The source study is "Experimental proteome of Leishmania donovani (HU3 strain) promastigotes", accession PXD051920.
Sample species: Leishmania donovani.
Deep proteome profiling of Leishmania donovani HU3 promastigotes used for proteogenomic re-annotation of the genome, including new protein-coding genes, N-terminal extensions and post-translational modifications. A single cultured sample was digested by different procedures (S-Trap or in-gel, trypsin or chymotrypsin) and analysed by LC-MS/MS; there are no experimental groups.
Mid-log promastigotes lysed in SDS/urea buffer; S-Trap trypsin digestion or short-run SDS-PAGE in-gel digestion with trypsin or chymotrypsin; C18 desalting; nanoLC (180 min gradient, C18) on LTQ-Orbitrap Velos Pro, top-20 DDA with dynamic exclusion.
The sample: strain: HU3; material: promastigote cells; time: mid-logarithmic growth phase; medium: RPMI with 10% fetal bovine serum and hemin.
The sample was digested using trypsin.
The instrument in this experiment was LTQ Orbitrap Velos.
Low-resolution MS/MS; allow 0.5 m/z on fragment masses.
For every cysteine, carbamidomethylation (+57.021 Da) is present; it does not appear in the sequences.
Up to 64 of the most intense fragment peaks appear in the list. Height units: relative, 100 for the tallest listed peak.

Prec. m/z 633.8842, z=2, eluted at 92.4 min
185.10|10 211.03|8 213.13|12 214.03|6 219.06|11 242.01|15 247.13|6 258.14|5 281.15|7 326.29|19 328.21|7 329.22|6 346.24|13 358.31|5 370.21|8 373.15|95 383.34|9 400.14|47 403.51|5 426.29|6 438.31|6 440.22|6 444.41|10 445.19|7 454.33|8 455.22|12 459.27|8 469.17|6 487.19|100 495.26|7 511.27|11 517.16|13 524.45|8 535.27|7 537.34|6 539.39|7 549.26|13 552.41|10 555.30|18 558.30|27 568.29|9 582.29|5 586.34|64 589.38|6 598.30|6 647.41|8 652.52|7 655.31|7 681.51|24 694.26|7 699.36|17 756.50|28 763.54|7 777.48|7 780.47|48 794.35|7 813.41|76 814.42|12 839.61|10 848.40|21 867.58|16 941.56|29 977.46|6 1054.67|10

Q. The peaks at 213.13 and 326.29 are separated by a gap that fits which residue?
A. The match is leucine or isoleucine (L/I): gap 113.16, residue mass 113.08.

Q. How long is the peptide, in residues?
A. It has 12 residues.

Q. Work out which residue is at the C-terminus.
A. Arginine, R.

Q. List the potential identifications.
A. VILQGGIVSPQR - 99%

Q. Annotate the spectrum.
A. y4+ = 487.19, y8+ = 813.41, y5+ = 586.34, b8+ = 780.47, y3+ = 400.14, y9+ = 941.56, y7+ = 756.50, b3+ = 326.29, y6+ = 699.36, b9+ = 867.58, y8+ 13C = 814.42, b2+ = 213.13, b5+ = 511.27, y10+ = 1054.67, a2+ = 185.10, b6+ = 568.29, b4+ = 454.33, b8-NH3+ = 763.54, y4-H2O+ = 469.17, a4+ = 426.29